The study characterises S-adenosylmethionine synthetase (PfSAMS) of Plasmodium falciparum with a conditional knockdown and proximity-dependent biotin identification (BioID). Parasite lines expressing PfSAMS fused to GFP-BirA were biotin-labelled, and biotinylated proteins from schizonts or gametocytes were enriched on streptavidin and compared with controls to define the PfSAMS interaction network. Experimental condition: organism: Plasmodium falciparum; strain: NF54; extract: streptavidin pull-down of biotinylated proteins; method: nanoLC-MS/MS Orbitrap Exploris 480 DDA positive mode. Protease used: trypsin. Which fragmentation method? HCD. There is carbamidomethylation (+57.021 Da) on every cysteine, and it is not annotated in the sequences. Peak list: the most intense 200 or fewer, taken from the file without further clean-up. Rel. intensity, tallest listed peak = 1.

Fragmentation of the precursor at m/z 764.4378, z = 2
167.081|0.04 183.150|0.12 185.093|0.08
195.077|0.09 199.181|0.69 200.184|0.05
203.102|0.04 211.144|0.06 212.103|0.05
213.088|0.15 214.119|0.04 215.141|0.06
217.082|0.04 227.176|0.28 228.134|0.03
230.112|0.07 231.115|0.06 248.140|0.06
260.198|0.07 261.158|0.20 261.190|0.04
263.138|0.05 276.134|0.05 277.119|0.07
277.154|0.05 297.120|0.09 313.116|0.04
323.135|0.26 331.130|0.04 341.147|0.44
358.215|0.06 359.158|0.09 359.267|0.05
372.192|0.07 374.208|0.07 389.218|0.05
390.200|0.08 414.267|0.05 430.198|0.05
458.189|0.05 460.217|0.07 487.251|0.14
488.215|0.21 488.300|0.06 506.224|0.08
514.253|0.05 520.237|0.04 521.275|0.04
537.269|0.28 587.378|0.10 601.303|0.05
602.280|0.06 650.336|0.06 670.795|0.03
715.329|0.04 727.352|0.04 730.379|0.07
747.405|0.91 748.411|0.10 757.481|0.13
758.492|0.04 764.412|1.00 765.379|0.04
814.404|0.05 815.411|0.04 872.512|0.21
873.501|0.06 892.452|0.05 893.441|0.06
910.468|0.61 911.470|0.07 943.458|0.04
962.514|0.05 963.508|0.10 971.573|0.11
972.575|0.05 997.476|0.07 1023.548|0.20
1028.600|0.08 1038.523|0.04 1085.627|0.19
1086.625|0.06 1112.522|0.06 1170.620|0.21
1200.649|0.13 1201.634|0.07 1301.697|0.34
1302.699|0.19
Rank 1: LITDGGVDGIVEIVK
Match confidence: 99%
Modified residues: none
Molecular formula: C68H118N16O23
Mass error: +3.6 ppm
Intensity explained: 25%
Order taken from the database: G9-I10, V11-E12, I13-K15
Matched peaks:
- 359.267: y3
- 587.378: y5
- 757.481: y7
- 872.512: y8
- 971.573: y9
- 1028.600: y10
- 1085.627: y11
- 1200.649: y12
- 1301.697: y13
- 227.176: b2
- 199.181: a2
- 214.119: GGV internal
- 200.184: a2 iso1
- 972.575: y9 iso1
- 1086.625: y11 iso1
- 1302.699: y13 iso1